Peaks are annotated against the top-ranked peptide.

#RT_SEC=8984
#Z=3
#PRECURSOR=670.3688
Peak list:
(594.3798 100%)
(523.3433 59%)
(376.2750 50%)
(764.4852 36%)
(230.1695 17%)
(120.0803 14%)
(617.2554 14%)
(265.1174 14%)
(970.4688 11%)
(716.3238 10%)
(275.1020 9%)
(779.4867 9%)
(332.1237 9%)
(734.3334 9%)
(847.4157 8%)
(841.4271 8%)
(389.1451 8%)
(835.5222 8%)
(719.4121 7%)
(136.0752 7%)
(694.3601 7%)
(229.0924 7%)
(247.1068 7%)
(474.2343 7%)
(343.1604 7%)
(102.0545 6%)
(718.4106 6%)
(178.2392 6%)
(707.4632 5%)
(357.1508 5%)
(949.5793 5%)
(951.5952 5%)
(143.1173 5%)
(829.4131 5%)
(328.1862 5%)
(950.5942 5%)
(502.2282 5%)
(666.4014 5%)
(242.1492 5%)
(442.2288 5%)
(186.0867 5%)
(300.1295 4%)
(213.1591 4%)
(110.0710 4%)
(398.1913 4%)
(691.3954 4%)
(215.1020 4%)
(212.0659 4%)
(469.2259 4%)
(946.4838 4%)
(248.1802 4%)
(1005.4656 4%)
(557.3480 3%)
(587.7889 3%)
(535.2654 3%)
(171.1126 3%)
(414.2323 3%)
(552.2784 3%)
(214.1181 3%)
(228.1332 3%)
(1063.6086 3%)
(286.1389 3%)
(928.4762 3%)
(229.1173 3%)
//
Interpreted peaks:
m/z 376.2750: y_1 +K[TMT6plex]
m/z 523.3433: y_2 +F
m/z 594.3798: y_3 +A
m/z 707.4632: y_4 +I
m/z 764.4852: y_5 +G
m/z 835.5222: y_6 +A
m/z 1063.6086: y_8 +NN
m/z 734.3334: b_7
m/z 847.4157: b_8 +L
m/z 946.4838: b_9 +V
m/z 275.1020: b_2-H2O
m/z 332.1237: b_3-H2O
m/z 389.1451: b_4-H2O
m/z 502.2282: b_5-H2O
m/z 617.2554: b_6-H2O
m/z 716.3238: b_7-H2O
m/z 829.4131: b_8-H2O
m/z 928.4762: b_9-H2O
m/z 102.0545: a_1
m/z 265.1174: a_2
m/z 143.1173: internal-GL-CO
m/z 171.1126: internal-GL
m/z 186.0867: internal-NA
m/z 213.1591: internal-VL
m/z 214.1181: internal-VN
m/z 215.1020: internal-DV
m/z 228.1332: internal-GGL
m/z 229.0924: internal-NN
m/z 229.1173: internal-LD
m/z 242.1492: internal-AGI
m/z 286.1389: internal-GLD
m/z 300.1295: internal-NNA
m/z 328.1862: internal-LDV
m/z 343.1604: internal-GGLD
m/z 357.1508: internal-NNAG
m/z 120.0803: immonium F
m/z 136.0752: immonium Y
m/z 230.1695: whole tag
Possible sequences: {"EYGGLDVLVNNAGIAFK[TMT6plex]": "99%"}
Modifications: a TMT 6/10/11-plex tag on K17
Monoisotopic mass: 2008.0832 Da
Error: +0.7 ppm
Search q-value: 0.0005
Precursor neutral mass: 2008.085 Da

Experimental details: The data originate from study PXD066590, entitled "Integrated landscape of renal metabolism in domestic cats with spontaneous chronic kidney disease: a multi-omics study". Organism of origin: Felis catus. Sample conditions: material: kidney cortex. Proteolysis was carried out with trypsin. Data were collected on Orbitrap Fusion Lumos.